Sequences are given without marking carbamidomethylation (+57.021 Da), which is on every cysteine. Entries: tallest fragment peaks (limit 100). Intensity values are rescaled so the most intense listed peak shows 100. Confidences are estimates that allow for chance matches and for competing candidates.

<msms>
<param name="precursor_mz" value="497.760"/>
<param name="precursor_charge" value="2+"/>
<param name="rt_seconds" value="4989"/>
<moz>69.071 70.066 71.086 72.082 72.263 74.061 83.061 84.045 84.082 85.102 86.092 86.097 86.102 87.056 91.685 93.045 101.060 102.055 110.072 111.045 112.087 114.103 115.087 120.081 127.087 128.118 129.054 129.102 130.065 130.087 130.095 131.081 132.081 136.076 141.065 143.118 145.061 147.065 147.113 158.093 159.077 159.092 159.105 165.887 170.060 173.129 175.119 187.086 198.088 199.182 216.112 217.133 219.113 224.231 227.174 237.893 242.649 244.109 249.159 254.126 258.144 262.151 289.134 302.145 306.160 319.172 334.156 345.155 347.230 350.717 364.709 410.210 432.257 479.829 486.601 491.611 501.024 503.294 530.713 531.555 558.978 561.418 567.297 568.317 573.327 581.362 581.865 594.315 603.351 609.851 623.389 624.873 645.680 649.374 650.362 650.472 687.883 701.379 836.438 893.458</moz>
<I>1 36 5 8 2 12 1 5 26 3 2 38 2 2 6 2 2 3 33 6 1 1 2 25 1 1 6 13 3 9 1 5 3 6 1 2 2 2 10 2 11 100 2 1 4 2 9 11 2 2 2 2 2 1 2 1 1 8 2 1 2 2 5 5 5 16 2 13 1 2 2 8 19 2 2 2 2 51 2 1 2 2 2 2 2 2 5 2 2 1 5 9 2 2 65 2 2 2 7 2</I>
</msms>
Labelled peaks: [(74.061, "a1"), (86.097, "immonium L/I"), (112.087, "immonium R-17"), (120.081, "immonium F"), (131.081, "a2"), (141.065, "b2-18"), (145.061, "internal-GS"), (158.093, "y1-17"), (159.077, "b2"), (159.092, "immonium W"), (175.119, "y1"), (216.112, "internal-GW-28"), (219.113, "internal-FA"), (244.109, "internal-GW"), (258.144, "internal-LGS"), (262.151, "y2"), (302.145, "y3-17"), (306.160, "internal-WF-28"), (319.172, "y3"), (334.156, "internal-WF"), (345.155, "b3"), (410.210, "y7-17^2"), (432.257, "y4"), (503.294, "y5"), (650.362, "y6"), (836.438, "y7"), (893.458, "y8")]
Leading candidate: TGWFALGSR
Probability correct: 99%
Modified residues: none
Chemical formula: C46H67N13O12
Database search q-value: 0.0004
Taxon: Homo sapiens
Measured neutral mass: 993.505 Da
Residues whose order the peaks leave open: none

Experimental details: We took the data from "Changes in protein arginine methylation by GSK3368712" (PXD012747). Taxonomy: Homo sapiens. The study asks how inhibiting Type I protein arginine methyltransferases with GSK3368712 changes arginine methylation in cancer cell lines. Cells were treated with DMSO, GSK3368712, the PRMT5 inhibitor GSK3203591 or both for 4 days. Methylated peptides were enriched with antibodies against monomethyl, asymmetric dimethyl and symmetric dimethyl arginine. The digestion used trypsin. Fragmentation was carried out by HCD.